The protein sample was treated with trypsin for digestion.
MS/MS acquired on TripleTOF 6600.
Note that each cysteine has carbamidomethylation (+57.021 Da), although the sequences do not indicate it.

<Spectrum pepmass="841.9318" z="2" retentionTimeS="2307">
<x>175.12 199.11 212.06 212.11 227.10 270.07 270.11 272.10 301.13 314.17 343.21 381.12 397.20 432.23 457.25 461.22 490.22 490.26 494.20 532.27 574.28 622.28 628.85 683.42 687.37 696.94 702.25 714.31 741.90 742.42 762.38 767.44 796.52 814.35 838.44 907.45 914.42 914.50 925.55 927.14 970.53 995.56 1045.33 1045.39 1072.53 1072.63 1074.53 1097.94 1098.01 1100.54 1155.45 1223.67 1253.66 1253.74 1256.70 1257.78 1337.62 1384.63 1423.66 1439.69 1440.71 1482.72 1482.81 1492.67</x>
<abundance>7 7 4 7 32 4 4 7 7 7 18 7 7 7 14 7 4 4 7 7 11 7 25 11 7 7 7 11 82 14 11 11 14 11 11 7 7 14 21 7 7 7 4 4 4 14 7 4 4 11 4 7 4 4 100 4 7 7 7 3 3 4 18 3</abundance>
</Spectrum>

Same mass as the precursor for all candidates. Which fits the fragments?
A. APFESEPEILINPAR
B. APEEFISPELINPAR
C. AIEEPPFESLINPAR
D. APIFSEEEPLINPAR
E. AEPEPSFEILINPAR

Answer: E (AEPEPSFEILINPAR). Series b and y, matched ions: 6 for A, 6 for B, 5 for C, 4 for D and 11 for E.

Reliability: fairly high
Peak labels: 175.12 -> y1 | 343.21 -> y3 | 457.25 -> y4 | 683.42 -> y6 | 796.52 -> y7 | 925.55 -> y8 | 1072.63 -> y9 | 1256.70 -> y11 | 628.85 -> y11(2+) | 1482.81 -> y13 | 741.90 -> y13(2+)